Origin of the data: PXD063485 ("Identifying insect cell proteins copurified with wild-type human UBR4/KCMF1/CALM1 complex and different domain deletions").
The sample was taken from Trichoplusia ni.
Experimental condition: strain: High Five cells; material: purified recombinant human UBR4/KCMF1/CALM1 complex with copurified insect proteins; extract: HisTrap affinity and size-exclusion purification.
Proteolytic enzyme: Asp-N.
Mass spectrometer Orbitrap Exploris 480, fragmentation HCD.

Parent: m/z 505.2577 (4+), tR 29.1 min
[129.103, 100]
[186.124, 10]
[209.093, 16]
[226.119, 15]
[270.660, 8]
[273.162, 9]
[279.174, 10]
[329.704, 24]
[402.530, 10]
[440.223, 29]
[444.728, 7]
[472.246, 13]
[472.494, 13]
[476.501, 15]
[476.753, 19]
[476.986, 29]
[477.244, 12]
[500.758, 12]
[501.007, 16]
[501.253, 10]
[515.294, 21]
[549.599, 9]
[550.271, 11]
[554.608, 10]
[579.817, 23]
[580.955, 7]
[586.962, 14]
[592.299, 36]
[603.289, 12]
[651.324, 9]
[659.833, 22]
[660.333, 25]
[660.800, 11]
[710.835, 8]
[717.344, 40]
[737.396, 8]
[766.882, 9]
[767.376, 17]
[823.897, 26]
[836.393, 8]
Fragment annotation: 226.119 -> b(2)-18, 329.704 -> y(5)^2+, 440.223 -> y(10)^3+, 476.501 -> y(15)^4+, 476.753 -> y(15)^4+ isotope, 500.758 -> p-18^4+, 501.007 -> p-17^4+, 501.253 -> p-17^4+ isotope, 515.294 -> y(8)^2+, 549.599 -> y(13)^3+, 550.271 -> b(9)-18^2+, 579.817 -> y(9)^2+, 592.299 -> y(14)^3+, 651.324 -> y(10)-17^2+, 659.833 -> y(10)^2+, 660.333 -> y(10)^2+ isotope, 717.344 -> y(11)^2+, 766.882 -> y(12)^2+, 823.897 -> y(13)^2+
Suggested sequence: DKKNVDC[+57.0215]EKNEDRVRL
Match confidence: secure, 99%
Calculated mass: 2017.0011 Da
Bond coverage: 9 of 15
Precursor neutral mass: 2017.002 Da